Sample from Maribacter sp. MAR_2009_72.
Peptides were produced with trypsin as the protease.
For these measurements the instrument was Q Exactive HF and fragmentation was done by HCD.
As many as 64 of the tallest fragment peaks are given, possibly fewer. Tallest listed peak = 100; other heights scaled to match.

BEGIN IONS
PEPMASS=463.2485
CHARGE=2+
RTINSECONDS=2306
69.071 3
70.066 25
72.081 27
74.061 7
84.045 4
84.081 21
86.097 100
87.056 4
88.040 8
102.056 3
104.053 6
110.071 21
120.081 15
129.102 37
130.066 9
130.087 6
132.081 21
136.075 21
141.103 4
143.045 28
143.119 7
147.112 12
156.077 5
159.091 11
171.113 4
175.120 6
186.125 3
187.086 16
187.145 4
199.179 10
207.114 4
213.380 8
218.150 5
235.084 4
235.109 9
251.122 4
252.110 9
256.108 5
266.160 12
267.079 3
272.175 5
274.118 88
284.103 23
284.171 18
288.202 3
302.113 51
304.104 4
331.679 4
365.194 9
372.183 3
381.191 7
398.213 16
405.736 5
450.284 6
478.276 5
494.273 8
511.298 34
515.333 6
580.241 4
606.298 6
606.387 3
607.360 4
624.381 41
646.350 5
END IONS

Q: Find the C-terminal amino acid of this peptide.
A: Lysine, K.

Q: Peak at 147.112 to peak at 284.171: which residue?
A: Between the peaks lies a gap of 137.059, matching histidine (H), for which the residue mass is 137.059.

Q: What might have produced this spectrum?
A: {"DWILNHK": "99%"}

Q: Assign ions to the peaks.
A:
- imm(K-17), 84.081
- imm(L/I), 86.097
- imm(N), 87.056
- a1, 88.040
- imm(H), 110.071
- y1-18, 129.102
- y1-17, 130.087
- y1, 147.112
- imm(W), 159.091
- internal-NH, 252.110
- y2-18, 266.160
- a2, 274.118
- b2-18, 284.103
- y2, 284.171
- b2, 302.113
- internal-LNH, 365.194
- y3-17, 381.191
- y3, 398.213
- y6^2, 405.736
- internal-ILNH, 478.276
- y4-17, 494.273
- y4, 511.298
- y5-17, 607.360
- y5, 624.381

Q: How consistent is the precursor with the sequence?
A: The m/z should be 463.2482 in theory, so the error is +0.8 ppm.

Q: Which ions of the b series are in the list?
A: b2.

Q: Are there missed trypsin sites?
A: None present.

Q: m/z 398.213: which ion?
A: Assignment for m/z 398.213: y3, i.e. the last 3 residues (NHK), charge 1+.